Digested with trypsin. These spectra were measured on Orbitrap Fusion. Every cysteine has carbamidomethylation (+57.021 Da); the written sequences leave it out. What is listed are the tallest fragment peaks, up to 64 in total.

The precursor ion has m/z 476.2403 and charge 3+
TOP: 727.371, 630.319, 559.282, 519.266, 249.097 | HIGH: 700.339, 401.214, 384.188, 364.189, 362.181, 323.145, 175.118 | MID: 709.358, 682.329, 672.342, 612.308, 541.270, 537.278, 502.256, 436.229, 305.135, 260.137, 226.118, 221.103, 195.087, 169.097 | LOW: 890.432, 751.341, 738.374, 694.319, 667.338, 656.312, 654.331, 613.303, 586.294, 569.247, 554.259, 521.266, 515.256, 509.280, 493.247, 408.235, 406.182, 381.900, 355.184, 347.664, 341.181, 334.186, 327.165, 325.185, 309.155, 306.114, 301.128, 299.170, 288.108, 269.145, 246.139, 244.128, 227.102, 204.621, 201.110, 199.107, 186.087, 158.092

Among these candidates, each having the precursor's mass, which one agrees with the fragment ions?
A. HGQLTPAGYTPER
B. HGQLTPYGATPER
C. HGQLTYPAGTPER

HGQLTYPAGTPER (C). Series b and y, matched ions: 10 for A, 11 for B and 15 for C.

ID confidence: 0.99
Fragment ions:
- 158.092: y1-NH3+
- 169.097: int(PA)
- 175.118: y1+
- 186.087: int(GQ)
- 195.087: b2+
- 199.107: int(TP)
- 201.110: y3++
- 226.118: int(PAG)
- 227.102: int(PE)
- 260.137: b5-H2O++
- 269.145: b5++
- 299.170: int(GQL)
- 305.135: b3-H2O+
- 323.145: b3+
- 327.165: int(PAGT)
- 355.184: y7-H2O++
- 364.189: y7++
- 384.188: y3-NH3+
- 401.214: y3+
- 408.235: a4+
- 436.229: b4+
- 502.256: y4+
- 509.280: a5+
- 519.266: b5-H2O+
- 537.278: b5+
- 541.270: y5-H2O+
- 559.282: y5+
- 612.308: y6-H2O+
- 630.319: y6+
- 672.342: a6+
- 682.329: b6-H2O+
- 700.339: b6+
- 709.358: y7-H2O+
- 727.371: y7+
- 890.432: y8+